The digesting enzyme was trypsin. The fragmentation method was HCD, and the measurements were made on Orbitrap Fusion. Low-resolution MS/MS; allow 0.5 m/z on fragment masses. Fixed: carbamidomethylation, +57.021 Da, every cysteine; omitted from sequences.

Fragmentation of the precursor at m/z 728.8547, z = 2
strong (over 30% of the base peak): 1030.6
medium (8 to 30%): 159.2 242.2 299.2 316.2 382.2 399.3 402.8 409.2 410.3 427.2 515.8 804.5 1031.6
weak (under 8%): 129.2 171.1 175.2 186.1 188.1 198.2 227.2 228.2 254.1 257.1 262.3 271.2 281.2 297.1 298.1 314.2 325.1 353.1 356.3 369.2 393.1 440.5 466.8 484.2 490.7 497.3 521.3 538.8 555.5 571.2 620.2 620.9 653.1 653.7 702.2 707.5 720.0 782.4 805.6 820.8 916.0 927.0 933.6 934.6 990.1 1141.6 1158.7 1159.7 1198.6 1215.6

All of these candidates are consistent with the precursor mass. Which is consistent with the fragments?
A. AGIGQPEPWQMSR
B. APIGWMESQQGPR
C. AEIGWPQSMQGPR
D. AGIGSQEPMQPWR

AGIGQPEPWQMSR (A). Looking at matched b and y ions, we get 18 for A, 2 for B, 3 for C and 6 for D.

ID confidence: 99%
Fragment ions:
- y1, 175.2
- y2, 262.3
- y3, 393.1
- y4, 521.3
- y5, 707.5
- y6, 804.5
- y6^2, 402.8
- y7, 933.6
- y8, 1030.6
- y8^2, 515.8
- y9, 1158.7
- y10, 1215.6
- b2, 129.2
- b3, 242.2
- b4, 299.2
- b5, 427.2
- y9-17, 1141.6
- y10-17, 1198.6
- b4-18, 281.2
- b5-18, 409.2
- b5-17, 410.3
- a4, 271.2
- a5, 399.3
- prec-18^2, 720.0
- imm W, 159.2
- y6 iso1, 805.6
- y7 iso1, 934.6
- y8 iso1, 1031.6
- y9 iso1, 1159.7